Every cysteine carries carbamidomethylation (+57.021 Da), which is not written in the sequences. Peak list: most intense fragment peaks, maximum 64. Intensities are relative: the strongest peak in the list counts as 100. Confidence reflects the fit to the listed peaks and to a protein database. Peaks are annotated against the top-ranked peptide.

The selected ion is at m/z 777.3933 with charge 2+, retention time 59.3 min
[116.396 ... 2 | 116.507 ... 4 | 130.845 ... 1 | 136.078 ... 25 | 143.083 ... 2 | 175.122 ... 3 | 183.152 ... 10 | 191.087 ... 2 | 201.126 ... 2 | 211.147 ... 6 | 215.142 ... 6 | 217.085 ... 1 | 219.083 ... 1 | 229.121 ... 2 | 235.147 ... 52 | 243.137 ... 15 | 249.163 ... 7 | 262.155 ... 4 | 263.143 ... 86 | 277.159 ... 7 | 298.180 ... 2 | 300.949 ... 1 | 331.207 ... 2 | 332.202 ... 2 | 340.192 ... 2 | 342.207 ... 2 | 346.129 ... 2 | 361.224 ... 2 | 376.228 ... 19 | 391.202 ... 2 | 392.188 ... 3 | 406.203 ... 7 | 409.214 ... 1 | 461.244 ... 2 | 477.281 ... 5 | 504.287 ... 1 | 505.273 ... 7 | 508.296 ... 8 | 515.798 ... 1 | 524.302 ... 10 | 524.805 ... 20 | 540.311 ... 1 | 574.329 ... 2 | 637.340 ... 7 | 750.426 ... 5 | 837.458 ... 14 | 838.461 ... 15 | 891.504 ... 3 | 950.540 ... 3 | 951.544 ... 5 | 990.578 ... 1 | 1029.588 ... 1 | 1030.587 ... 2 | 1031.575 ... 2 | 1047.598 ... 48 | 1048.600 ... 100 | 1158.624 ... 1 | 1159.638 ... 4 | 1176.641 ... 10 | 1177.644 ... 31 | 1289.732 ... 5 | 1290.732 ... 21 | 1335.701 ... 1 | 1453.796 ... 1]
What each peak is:
- a2, 191.087
- b2, 219.083
- y3, 332.202
- y4, 461.244
- y5, 574.329
- y8, 891.504
- y9, 990.578
- y12, 1335.701
Possible identities:
1. SMSEEVIGFIEANK, probability 90%
Modified residues: none; Elemental formula: C67H108N16O24S; Monoisotopic mass: 1552.7443 Da; Precursor error: +17.8 ppm; Share of listed intensity explained: 3%; Bond coverage: 6 of 13; Order not fixed by the main ion series: S1-M2, S3-E5, I7-F9, A12-K14
Likely co-fragmented peptide: VYIEPISLEFVSR [z=2] - y1 175.122, y2 262.155, b2 263.143, y3 361.224, b3 376.228, b4 505.273, y4 508.296, y5 637.340, y6 750.426, y7 837.458, y8 950.540, y9 1047.598, y10 1176.641, y11 1289.732

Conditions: Experimental condition: material: bacterial cells; medium: meat simulation medium; time: exponential growth phase. The digestion used trypsin. Fragmentation was carried out by HCD, with Q Exactive HF-X as the instrument.